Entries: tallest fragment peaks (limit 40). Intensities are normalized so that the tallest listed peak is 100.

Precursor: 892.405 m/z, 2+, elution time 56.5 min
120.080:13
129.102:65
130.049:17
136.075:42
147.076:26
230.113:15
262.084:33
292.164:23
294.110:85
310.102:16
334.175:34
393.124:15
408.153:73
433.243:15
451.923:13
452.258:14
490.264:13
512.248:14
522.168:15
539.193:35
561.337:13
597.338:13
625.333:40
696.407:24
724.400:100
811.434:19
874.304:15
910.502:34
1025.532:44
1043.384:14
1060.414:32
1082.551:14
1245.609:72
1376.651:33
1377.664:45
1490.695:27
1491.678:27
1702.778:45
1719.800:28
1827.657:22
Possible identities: {"YKGYLVSVDGYMNM[Oxidation]Q": "99%"}
Molecular formula: C79H118N18O25S2
Theoretical neutral mass: 1782.7957 Da
Bonds covered: 12 of 14
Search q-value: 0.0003
Protein: Small nuclear ribonucleoprotein F (SNRPF, Q3T0Z8)
Protein positions: 29-43
Species: Bos taurus
Neutral mass: 1782.795 Da
Explained peaks:
120.080:13 "unknown"
129.102:65 "unknown"
130.049:17 "y1-NH3"
136.075:42 "imm(Y)"
147.076:26 "y1"
230.113:15 "y2-CH4SO"
262.084:33 "int NM[Oxidation]"
292.164:23 "b2"
294.110:85 "y2"
310.102:16 "unknown"
334.175:34 "int GYL"
393.124:15 "int MNM[Oxidation]"
408.153:73 "y3"
433.243:15 "int GYLV"
451.923:13 "unknown"
452.258:14 "unknown"
490.264:13 "unknown"
512.248:14 "b4"
522.168:15 "y4-NH3"
539.193:35 "y4"
561.337:13 "unknown"
597.338:13 "a5"
625.333:40 "b5"
696.407:24 "a6"
724.400:100 "b6"
811.434:19 "b7"
874.304:15 "y7"
910.502:34 "b8"
1025.532:44 "b9"
1043.384:14 "y9-NH3"
1060.414:32 "unknown"
1082.551:14 "b10"
1245.609:72 "b11"
1376.651:33 "b12"
1377.664:45 "b12 isotope"
1490.695:27 "b13"
1491.678:27 "unknown"
1702.778:45 "unknown"
1719.800:28 "unknown"
1827.657:22 "unknown"

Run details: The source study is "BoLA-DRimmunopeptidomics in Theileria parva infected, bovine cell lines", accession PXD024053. The sample originates from Bos taurus. There was no protease digestion in this experiment.